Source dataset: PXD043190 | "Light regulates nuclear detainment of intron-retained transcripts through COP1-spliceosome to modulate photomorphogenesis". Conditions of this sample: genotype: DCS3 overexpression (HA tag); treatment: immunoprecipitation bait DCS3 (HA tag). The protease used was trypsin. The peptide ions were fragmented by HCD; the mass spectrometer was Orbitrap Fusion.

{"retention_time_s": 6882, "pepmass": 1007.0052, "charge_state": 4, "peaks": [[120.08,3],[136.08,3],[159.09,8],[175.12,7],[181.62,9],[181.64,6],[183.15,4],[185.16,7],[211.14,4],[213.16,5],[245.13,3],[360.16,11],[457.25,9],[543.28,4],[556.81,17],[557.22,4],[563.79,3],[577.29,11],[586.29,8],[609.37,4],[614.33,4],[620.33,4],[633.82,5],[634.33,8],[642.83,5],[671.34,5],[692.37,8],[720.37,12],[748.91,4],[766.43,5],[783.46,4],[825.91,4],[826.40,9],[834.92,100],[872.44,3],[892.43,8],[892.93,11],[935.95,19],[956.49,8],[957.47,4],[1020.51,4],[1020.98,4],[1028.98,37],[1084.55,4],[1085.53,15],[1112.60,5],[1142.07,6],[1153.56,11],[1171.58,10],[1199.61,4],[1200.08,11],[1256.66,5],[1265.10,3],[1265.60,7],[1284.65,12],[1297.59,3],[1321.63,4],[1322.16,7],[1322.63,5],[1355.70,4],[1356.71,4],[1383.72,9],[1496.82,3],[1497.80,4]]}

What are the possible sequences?
IERPITMDAGSLVLMDLLWSDPTENDSIEGLRPNAR (very strong)

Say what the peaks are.
159.09,imm. W
175.12,y1
183.15,int PI-CO
185.16,int LV-CO
211.14,int PI
213.16,int LV
245.13,int LM
360.16,int LMD
457.25,y4
556.81,y10(2+)
557.22,int PTEND
577.29,b11-H2O(2+)
586.29,b11(2+)
609.37,b5
614.33,y11(2+)
633.82,b12-H2O(2+)
642.83,b12(2+)
671.34,y12(2+)
692.37,b13(2+)
748.91,b14(2+)
766.43,y7-NH3
783.46,y7
825.91,y15-H2O(2+)
826.40,y15-NH3(2+)
834.92,y15(2+)
892.43,y16(2+)
892.93,y16(2+) isotope
935.95,y17(2+)
956.49,b8
1028.98,y18(2+)
1084.55,b10
1085.53,y19(2+)
1112.60,y10
1142.07,y20(2+)
1153.56,b11-H2O
1171.58,b11
1256.66,a12
1265.10,y22(2+)
1265.60,y22(2+) isotope
1284.65,b12
1321.63,y23(2+)
1383.72,b13
1496.82,b14

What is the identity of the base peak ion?
The signal at m/z 834.92 corresponds to y15(2+), namely the last 15 residues (PTENDSIEGLRPNAR), charge 2+.

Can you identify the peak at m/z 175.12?
Ion: y1. m/z: 175.12. Corresponds to the last residue (R), charge 1+.

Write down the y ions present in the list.
y1, y4, y7, y10, y11, y12, y15, y16, y17, y18, y19, y20, y22 and y23.